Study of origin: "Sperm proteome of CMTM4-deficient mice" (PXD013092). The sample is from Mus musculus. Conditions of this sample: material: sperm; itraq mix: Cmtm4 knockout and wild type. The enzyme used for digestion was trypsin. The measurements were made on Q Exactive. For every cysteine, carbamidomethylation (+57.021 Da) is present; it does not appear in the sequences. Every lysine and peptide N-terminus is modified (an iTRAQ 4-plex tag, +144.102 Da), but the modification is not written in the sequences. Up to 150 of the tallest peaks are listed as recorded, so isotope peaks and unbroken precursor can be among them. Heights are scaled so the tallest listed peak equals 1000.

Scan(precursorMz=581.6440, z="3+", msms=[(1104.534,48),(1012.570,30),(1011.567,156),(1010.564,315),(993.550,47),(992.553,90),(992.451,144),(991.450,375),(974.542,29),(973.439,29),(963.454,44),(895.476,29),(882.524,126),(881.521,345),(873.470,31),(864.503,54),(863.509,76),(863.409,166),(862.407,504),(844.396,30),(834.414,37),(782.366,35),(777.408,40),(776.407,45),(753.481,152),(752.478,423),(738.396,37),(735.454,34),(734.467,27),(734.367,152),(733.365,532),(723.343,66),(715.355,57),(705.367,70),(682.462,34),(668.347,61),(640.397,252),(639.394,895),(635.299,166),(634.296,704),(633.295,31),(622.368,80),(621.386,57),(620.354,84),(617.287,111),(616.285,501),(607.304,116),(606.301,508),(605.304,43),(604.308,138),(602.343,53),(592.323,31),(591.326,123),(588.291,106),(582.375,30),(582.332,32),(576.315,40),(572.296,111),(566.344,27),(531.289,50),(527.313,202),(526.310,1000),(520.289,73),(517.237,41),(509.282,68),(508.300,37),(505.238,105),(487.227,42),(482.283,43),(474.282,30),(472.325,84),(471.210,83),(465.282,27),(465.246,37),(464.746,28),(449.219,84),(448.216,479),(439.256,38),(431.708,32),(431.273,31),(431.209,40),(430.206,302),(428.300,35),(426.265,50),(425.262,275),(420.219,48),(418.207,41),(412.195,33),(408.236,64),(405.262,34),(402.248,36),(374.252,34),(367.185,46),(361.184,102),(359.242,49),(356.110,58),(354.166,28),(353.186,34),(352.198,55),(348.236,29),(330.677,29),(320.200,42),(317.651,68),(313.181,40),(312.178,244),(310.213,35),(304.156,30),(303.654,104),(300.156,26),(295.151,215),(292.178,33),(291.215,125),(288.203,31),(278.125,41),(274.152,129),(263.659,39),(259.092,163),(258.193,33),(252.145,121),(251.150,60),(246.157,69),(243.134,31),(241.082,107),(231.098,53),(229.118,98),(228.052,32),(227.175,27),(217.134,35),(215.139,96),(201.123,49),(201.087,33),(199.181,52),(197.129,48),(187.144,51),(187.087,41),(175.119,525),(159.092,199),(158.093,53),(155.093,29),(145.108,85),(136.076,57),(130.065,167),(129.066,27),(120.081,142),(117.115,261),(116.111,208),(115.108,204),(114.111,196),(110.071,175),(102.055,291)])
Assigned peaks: y1 (175.119); y2 (312.178); y3 (425.262); y4 (526.310); y4 2+ (263.659); y5 (639.394); y5 2+ (320.200); y6 (752.478); y7 (881.521); y8 (1010.564); b1 (274.152); b2 (361.184); b3 (448.216); b4 (634.296); b5 (733.365); b6 (862.407); b7 (991.450); b8 (1104.534); y1-NH3 (158.093); y2-NH3 (295.151); y3-NH3 (408.236); y4-H2O (508.300); y4-NH3 (509.282); y5-H2O (621.386); y5-NH3 (622.368); y6-H2O (734.467); y6-NH3 (735.454); y7-H2O (863.509); y8-H2O (992.553); b3-H2O (430.206); b4-H2O (616.285); b5-H2O (715.355); b6-H2O (844.396); b7-H2O (973.439); a1 (246.157); a3 (420.219); a4 (606.301); a5 (705.367); a6 (834.414); a7 (963.454); LT-CO internal (187.144); LT-H2O internal (197.129); LL-CO internal (199.181); VE-CO internal (201.123); LT internal (215.139); LL internal (227.175); VE internal (229.118); EE-CO internal (231.098); EE-H2O internal (241.082); EL internal (243.134); LH internal (251.150); EE internal (259.092); TLH internal (352.198); LTLH internal (465.282); Imm-E (102.055); Imm-H (110.071); Imm-W (159.092); whole tag (145.108); reporter (114.111); reporter (115.108); reporter (116.111); reporter (117.115); y2 isotope (313.181); y3 isotope (426.265); b3-H2O isotope (431.209); b3 isotope (449.219); y4 isotope (527.313); a4 isotope (607.304); b4-H2O isotope (617.287); b4 isotope (635.299); y5 isotope (640.397); b5 isotope (734.367); y6 isotope (753.481); b6 isotope (863.409); y7 isotope (882.524); b7 isotope (992.451); y8-H2O isotope (993.550); y8 isotope (1011.567); y8 2nd isotope (1012.570)
Ranking:
  ESSWVEELLTLHR (very strong, 99%)
PTMs: only the fixed ones
Chemical formula: C75[13C]3H123N20[15N]O24
Calculated monoisotopic mass: 1741.9121 Da
Error: -1.1 ppm
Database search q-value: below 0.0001
Source protein: Ectonucleotide pyrophosphatase/phosphodiesterase family member 1 (Enpp1, P06802)
Residues: 855-867
Taxon: Mus musculus